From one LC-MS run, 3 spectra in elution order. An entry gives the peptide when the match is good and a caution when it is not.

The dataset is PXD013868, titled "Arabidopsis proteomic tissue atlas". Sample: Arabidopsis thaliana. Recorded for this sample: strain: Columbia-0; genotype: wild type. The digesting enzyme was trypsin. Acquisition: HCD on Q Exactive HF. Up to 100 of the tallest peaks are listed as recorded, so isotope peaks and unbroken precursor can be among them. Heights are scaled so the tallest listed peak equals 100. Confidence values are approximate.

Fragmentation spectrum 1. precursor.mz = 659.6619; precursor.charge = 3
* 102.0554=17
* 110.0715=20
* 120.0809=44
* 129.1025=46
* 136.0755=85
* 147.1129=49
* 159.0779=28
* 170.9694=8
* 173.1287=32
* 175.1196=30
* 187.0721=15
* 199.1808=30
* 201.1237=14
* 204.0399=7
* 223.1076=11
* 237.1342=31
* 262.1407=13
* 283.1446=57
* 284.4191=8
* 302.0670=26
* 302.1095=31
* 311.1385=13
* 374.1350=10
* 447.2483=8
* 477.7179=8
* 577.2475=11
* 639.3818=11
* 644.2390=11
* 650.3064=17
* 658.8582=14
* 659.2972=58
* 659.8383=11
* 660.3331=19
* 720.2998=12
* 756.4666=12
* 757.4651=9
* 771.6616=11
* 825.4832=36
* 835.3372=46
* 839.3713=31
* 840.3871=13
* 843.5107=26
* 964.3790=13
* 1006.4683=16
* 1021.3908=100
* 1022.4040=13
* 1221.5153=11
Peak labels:
147.1129,y1 +K
262.1407,y2 +D
720.2998,y6
835.3372,y7 +D
964.3790,y8 +E
1021.3908,y9 +G
1221.5153,y11 +SL
756.4666,b7
843.5107,b8 +S
129.1025,y1-H2O
639.3818,b6-H2O
825.4832,b8-H2O
102.0554,Imm-E
757.4651,b7 M+1
Suggested sequence: KILNTSVSLGEDDDDLDK
Conf.: fairly confident, 90%
Alternative assignments: none close

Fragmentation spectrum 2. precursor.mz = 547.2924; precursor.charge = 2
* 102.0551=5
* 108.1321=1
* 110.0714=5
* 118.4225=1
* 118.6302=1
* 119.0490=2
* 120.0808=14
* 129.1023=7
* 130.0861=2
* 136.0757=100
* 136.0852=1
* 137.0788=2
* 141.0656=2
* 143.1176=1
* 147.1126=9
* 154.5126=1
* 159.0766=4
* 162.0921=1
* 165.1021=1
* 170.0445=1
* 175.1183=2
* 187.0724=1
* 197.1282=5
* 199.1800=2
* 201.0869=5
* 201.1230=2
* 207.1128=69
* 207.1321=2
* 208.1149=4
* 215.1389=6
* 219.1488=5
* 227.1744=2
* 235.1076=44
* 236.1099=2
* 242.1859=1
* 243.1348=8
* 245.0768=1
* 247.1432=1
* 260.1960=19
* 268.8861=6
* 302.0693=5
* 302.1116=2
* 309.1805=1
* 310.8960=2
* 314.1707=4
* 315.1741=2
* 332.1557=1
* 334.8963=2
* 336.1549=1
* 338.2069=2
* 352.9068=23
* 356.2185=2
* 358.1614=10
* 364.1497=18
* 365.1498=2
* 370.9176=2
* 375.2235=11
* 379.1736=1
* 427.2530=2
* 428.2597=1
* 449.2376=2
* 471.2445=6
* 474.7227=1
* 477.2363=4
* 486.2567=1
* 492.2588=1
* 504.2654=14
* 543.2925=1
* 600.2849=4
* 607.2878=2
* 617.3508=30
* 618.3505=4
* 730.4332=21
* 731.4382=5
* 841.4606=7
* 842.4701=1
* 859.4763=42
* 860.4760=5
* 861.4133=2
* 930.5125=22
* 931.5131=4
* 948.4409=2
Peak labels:
147.1126,y1 +K
260.1960,y2 +L
375.2235,y3 +D
504.2654,y4 +E
617.3508,y5 +L
309.1805,y5²⁺
730.4332,y6 +I
859.4763,y7 +E
930.5125,y8 +A
235.1076,b2 +YA
364.1497,b3 +E
477.2363,b4 +I
129.1023,y1-H2O
130.0861,y1-NH3
242.1859,y2-H2O
486.2567,y4-H2O
841.4606,y7-H2O
207.1128,a2
336.1549,a3
449.2376,a4
199.1800,IL-CO internal
201.0869,AE internal
215.1389,EI-CO internal
227.1744,IL internal
243.1348,EI internal
245.0768,ED internal
314.1707,AEI internal
338.2069,EIL-H2O internal
356.2185,EIL internal
358.1614,LED internal
427.2530,AEIL internal
471.2445,ILED internal
102.0551,Imm-E
136.0757,Imm-Y
137.0788,Imm-Y M+1
208.1149,a2 M+1
236.1099,b2 M+1
315.1741,AEI internal M+1
365.1498,b3 M+1
428.2597,AEIL internal M+1
618.3505,y5 M+1
731.4382,y6 M+1
842.4701,y7-H2O M+1
860.4760,y7 M+1
931.5131,y8 M+1
Suggested sequence: YAEILEDLK
Conf.: confident, 99%
Alternative assignments: none close

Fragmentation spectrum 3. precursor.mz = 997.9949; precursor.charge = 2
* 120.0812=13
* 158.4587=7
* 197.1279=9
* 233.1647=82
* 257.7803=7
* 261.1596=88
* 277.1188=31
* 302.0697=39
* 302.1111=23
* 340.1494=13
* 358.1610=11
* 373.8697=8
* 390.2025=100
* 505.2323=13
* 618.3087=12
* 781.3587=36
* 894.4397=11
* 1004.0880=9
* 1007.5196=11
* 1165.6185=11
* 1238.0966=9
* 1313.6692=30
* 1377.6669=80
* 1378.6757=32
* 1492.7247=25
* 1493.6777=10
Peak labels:
781.3587,y7
894.4397,y8 +L
1007.5196,y9 +I
1165.6185,y11 +GT
1377.6669,y13 +PD
1492.7247,y14 +D
261.1596,b2 +LF
390.2025,b3 +E
618.3087,b5 +ID
1313.6692,y13-CH4SO
233.1647,a2
277.1188,FE internal
340.1494,EID-H2O internal
358.1610,EID internal
505.2323,FEID internal
120.0812,Imm-F
1378.6757,y13 M+1
Suggested sequence: LFEIDPDGTILGLADM[Oxidation]MK
Conf.: tentative, 50%
Alternative assignments: LFEIDPDGTILGLADMM[Oxidation]K [doubtful, 35%]
Too few site-determining ions to place the modification firmly.